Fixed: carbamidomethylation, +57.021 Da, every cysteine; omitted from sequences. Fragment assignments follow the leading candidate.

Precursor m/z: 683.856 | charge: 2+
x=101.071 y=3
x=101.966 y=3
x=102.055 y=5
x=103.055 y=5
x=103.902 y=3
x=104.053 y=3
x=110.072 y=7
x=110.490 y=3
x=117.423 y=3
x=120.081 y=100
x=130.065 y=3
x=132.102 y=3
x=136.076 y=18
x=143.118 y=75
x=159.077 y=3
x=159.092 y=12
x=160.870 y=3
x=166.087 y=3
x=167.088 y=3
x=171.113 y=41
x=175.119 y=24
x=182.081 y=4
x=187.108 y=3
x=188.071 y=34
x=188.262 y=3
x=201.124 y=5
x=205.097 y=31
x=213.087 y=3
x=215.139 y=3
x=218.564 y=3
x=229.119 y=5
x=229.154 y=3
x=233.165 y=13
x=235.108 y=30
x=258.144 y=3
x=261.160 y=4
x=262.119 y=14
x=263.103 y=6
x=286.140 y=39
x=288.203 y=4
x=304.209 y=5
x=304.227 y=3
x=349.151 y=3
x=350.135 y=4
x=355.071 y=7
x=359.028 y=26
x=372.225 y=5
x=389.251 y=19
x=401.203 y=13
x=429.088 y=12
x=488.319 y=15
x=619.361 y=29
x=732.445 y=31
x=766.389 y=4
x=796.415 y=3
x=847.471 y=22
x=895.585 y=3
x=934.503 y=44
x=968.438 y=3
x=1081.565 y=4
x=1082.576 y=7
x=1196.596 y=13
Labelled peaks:
* 175.119 = y_1 +R
* 288.203 = y_2 +I
* 389.251 = y_3 +T
* 488.319 = y_4 +V
* 619.361 = y_5 +M
* 732.445 = y_6 +I
* 847.471 = y_7 +D
* 934.503 = y_8 +S
* 1081.565 = y_9 +F
* 1196.596 = y_10 +D
* 171.113 = b_2 +GL
* 286.140 = b_3 +D
* 372.225 = y_3-NH3
* 143.118 = a_2
* 258.144 = a_3
* 201.124 = int. VT
* 215.139 = int. TI
* 229.119 = int. LD
* 235.108 = int. FS
* 263.103 = int. DF
* 350.135 = int. DFS
* 104.053 = Imm-M
* 120.081 = Imm-F
Peptide call: GLDFSDIMVTIR (99%)
Modifications: none | Calculated monoisotopic mass: 1365.6962 Da | Share of listed intensity explained: 65% | Bond coverage: 10 of 11 | Protein: Electrogenic aspartate/glutamate antiporter SLC25A12, mitochondrial (SLC25A12, O75746) | Residues: 179-190 | Taxon: Homo sapiens | Peptide ends: one end was not made by the enzyme | Residues whose order the peaks leave open: G1-L2

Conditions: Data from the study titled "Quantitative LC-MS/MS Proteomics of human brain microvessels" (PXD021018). Source species: Homo sapiens. Conditions of this sample: material: brain microvessels; extract: tryptic peptides (FASP). Enzyme used for proteolysis: trypsin. Fragment spectra were generated by HCD and measured on Q Exactive HF.